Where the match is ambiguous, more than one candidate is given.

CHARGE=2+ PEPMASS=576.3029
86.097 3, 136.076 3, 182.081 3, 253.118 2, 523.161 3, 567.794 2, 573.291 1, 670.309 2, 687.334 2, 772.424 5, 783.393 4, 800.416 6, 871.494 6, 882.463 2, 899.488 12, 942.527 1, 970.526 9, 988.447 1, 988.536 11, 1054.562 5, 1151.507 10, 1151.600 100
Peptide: RRMENLVAY
Match probability: 99%
PTMs: none
Elemental formula: C49H82N16O14S
Monoisotopic mass: 1150.5917 Da
Error: -0.4 ppm
Bonds covered: 5 of 8
Peak assignments:
86.097 3 imm(L/I), 136.076 3 imm(Y), 182.081 3 y1, 253.118 2 y2, 523.161 3 unknown, 567.794 2 precursor-NH3++, 573.291 1 b4, 670.309 2 b5-NH3, 687.334 2 b5, 772.424 5 a6, 783.393 4 b6-NH3, 800.416 6 b6, 871.494 6 a7, 882.463 2 b7-NH3, 899.488 12 b7, 942.527 1 a8, 970.526 9 b8, 988.447 1 unknown, 988.536 11 unknown, 1054.562 5 unknown, 1151.507 10 unknown, 1151.600 100 precursor

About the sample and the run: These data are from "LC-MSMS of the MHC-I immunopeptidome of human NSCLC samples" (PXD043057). Material from Homo sapiens was analysed. Sample details: material: lung tumor tissue; clinical group: non-small cell lung carcinoma; extract: MHC class I immunoprecipitation (W6/32), eluted peptides. No protease digestion was performed before the peptides were measured. Measured on orbitrap.